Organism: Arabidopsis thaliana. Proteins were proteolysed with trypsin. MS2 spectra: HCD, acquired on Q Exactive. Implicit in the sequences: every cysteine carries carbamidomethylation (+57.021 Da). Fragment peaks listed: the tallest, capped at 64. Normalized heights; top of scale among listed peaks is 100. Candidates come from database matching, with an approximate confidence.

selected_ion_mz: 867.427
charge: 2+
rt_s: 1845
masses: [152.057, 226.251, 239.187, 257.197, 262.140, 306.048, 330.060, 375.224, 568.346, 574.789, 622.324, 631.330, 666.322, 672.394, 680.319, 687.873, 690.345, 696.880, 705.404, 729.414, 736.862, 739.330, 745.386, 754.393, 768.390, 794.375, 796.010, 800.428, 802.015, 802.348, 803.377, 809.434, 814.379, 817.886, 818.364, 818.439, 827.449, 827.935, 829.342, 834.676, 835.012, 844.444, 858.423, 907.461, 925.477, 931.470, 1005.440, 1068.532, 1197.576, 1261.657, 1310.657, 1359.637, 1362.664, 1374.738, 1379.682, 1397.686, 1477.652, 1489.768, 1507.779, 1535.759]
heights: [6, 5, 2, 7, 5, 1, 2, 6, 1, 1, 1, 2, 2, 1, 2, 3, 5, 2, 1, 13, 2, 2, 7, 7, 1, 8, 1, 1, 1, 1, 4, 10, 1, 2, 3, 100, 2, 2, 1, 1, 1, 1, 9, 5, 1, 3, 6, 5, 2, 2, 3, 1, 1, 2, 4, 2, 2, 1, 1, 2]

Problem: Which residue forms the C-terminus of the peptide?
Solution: Lysine [K].

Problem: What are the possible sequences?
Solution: KKS[Phospho]LEHSDGPSILDK (99%)

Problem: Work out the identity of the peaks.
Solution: {"y2+": 262.140, "y3+": 375.224, "y6+": 672.394, "y7+": 729.414, "y8+": 844.444, "y9+": 931.470, "y10+": 1068.532, "y11+": 1197.576, "y12+": 1310.657, "y13+": 1477.652, "y13++": 739.330, "b2+": 257.197, "b5+": 666.322, "b6+": 803.377, "b8+": 1005.440, "b12+": 1359.637, "b12++": 680.319, "b13++": 736.862, "b14++": 794.375, "y13-H3PO4+": 1379.682, "y13-H3PO4++": 690.345, "y14-H3PO4+": 1507.779, "y14-H3PO4++": 754.393, "b2-H2O+": 239.187, "b5-H3PO4+": 568.346, "b6-H3PO4+": 705.404, "b8-H3PO4+": 907.461, "b11-H3PO4++": 574.789, "b12-H3PO4+": 1261.657, "b12-H3PO4++": 631.330, "b13-H3PO4+": 1374.738, "b13-H3PO4++": 687.873, "b14-H3PO4+": 1489.768, "b14-H3PO4++": 745.386, "precursor-H3PO4++": 818.439, "precursor-H2O++": 858.423}

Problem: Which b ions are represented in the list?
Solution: b2, b5, b6, b8, b12, b13 and b14.

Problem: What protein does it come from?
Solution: A_IG002N01.4 protein (A_IG002N01.4, O04604), residues 494 to 508; it is shared, with other genes numbering 6.

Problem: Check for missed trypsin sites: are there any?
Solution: The chain stayed uncut after K1 and K2, which makes 2.

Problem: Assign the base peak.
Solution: What appears at m/z 818.439 is precursor-H3PO4++, namely the whole peptide after loss of phosphoric acid.